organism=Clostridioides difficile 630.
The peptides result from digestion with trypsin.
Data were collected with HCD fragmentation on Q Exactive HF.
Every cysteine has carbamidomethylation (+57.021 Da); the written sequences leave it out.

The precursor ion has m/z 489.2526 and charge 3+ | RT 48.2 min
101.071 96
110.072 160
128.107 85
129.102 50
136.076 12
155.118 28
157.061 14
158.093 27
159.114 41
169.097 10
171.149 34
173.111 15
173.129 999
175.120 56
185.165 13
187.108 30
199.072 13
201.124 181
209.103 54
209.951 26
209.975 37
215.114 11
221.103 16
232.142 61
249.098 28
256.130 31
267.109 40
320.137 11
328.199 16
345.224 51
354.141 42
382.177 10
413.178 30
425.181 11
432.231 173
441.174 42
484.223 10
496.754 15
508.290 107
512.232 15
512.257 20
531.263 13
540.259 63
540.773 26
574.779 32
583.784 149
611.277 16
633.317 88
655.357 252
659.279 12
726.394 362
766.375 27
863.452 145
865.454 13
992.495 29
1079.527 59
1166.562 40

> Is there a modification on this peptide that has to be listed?
Negative.

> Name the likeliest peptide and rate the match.
TVVSSEHAFYLGR
Reliability: high, 99%

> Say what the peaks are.
m/z 110.072: immonium H
m/z 136.076: immonium Y
m/z 158.093: y(1)-NH3
m/z 159.114: internal VS-CO
m/z 169.097: internal VS-H2O
m/z 173.129: a(2)
m/z 175.120: y(1)
m/z 187.108: internal VS
m/z 201.124: b(2)
m/z 209.103: internal HA
m/z 215.114: y(2)-NH3
m/z 232.142: y(2)
m/z 249.098: internal EH-H2O
m/z 267.109: internal EH
m/z 328.199: y(3)-NH3
m/z 345.224: y(3)
m/z 354.141: internal SEH
m/z 382.177: internal AFY
m/z 425.181: internal SEHA
m/z 432.231: y(7) 2+
m/z 441.174: internal SSEH
m/z 496.754: y(8) 2+
m/z 508.290: y(4)
m/z 531.263: y(9)-H2O 2+
m/z 574.779: y(10)-H2O 2+
m/z 583.784: y(10) 2+
m/z 633.317: y(11) 2+
m/z 655.357: y(5)
m/z 726.394: y(6)
m/z 863.452: y(7)
m/z 992.495: y(8)
m/z 1079.527: y(9)
m/z 1166.562: y(10)

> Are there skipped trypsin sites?
No missed cleavages.